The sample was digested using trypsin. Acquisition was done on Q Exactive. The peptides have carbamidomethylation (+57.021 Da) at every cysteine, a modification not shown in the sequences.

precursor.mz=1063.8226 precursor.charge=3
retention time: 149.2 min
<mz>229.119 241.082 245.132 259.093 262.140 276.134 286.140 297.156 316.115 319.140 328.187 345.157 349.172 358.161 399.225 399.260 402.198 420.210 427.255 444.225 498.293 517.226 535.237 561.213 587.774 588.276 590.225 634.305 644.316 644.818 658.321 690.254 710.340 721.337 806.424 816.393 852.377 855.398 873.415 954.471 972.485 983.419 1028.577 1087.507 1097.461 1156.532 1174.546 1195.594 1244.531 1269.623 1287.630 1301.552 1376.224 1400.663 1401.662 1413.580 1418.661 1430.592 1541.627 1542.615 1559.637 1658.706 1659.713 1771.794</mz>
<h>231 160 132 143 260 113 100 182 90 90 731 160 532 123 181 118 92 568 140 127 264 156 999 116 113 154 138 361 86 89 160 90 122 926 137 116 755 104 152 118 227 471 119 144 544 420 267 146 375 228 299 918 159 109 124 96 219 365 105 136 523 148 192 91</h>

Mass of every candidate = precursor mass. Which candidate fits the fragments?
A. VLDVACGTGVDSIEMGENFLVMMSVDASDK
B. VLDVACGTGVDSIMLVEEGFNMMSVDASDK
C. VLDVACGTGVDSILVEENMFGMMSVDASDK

Answer: B
Matched fragment ions of the b and y series: 18 for A, 26 for B and 18 for C.

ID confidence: 0.99
Annotated peaks: 229.119 internal LD; 241.082 internal EE-H2O; 245.132 internal IM; 259.093 internal EE; 262.140 y2+; 286.140 internal DVA; 316.115 internal EEG; 319.140 internal GFN; 328.187 b3+; 349.172 y3+; 358.161 internal VEE; 399.225 internal LDVA; 399.260 a4+; 402.198 y4-H2O+; 420.210 y4+; 427.255 b4+; 498.293 b5+; 517.226 y5-H2O+; 535.237 y5+; 634.305 y6+; 658.321 b6+; 721.337 y7+; 816.393 b8+; 852.377 y8+; 855.398 b9-H2O+; 873.415 b9+; 954.471 b10-H2O+; 972.485 b10+; 983.419 y9+; 1087.507 b11+; 1097.461 y10+; 1156.532 b12-H2O+; 1174.546 b12+; 1244.531 y11+; 1269.623 b13-H2O+; 1287.630 b13+; 1301.552 y12+; 1400.663 b14-H2O+; 1401.662 b14-H2O+ M+1; 1413.580 y13-NH3+; 1418.661 b14+; 1430.592 y13+; 1541.627 y14-H2O+; 1542.615 y14-NH3+; 1559.637 y14+; 1658.706 y15+; 1659.713 y15+ M+1; 1771.794 y16+